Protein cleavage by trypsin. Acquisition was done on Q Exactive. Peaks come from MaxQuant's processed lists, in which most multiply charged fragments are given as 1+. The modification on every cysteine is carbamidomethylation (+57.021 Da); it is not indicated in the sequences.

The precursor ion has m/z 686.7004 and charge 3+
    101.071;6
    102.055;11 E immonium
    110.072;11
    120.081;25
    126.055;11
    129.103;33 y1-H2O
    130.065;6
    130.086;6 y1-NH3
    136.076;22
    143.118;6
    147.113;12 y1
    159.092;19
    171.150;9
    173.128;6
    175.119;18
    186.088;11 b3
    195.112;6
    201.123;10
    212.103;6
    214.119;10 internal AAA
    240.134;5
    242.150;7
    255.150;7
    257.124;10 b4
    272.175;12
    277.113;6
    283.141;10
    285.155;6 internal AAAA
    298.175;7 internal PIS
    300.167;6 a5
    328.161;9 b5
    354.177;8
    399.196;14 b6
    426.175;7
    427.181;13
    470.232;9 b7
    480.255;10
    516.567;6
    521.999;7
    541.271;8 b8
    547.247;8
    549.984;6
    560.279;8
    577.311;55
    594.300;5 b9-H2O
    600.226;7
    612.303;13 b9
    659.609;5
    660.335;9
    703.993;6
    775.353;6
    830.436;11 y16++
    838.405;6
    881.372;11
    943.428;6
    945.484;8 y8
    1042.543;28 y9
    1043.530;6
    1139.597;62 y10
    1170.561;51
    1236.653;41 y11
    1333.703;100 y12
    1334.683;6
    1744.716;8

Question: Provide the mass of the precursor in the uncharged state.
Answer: 2057.079 Da. Working: subtract the proton mass 1.00728 from the m/z, then multiply by 3.

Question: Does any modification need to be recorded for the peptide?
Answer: None.

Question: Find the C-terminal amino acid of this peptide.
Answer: Lysine (K)

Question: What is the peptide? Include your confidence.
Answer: GGAAAAAAALPPPPPISEEKDK, probability 99%

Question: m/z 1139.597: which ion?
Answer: The ion y10 accounts for m/z 1139.597: the last 10 residues (PPPISEEKDK), charge 1+.

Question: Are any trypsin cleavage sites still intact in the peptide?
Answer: 1 found, after K20.

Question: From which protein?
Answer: Kinesin-like protein (Tb10.61.1750, Q388B7), residues 368 to 389.

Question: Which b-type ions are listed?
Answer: b3, b4, b5, b6, b7, b8 and b9.